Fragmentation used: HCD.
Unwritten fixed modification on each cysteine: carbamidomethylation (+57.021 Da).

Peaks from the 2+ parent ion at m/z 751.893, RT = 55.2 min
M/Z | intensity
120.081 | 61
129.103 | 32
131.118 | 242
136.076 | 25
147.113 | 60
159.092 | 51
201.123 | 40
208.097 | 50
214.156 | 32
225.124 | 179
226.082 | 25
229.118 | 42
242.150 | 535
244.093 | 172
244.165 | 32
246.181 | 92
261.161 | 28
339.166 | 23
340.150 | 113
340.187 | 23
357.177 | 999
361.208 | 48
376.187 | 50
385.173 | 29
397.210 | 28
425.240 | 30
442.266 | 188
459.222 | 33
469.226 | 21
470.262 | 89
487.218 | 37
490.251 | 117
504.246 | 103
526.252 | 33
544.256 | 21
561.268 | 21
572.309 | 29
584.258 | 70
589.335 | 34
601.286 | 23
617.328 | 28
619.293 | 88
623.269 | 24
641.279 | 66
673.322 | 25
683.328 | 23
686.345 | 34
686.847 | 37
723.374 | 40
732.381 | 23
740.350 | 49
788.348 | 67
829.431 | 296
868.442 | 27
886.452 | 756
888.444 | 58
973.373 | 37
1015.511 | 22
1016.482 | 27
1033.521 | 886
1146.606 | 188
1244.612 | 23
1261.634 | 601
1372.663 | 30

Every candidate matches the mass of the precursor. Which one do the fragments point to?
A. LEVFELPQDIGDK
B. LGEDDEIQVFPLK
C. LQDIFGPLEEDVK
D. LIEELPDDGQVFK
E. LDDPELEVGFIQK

The answer is C.

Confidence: 0.99
Labelled peaks:
ion	m/z
b3	357.177
y9	1033.521
y8	886.452
y11	1261.634
b2	242.150
y7	829.431
a4	442.266
y10	1146.606
b2-NH3	225.124
internal-QD	244.093
y4	490.251
b3-NH3	340.150
internal-QDIF	504.246
y2	246.181
b4	470.262
y5	619.293
internal-PLEED	584.258
Imm-F	120.081
y1	147.113
internal-DIF	376.187
y3	361.208
internal-DI	229.118
internal-DI-CO	201.123
y12-H2O²⁺ M+1	686.847
a5	589.335
y12-H2O²⁺	686.345
a2	214.156
y1-H2O	129.103
y12-NH3	1372.663
internal-GPLE	397.210
internal-IF	261.161
b5	617.328
y8-H2O	868.442
y11-NH3	1244.612
y5-H2O	601.286
y6	732.381
b3-H2O	339.166
internal-PLEEDV	683.328
internal-PLE	340.187
y9-H2O	1015.511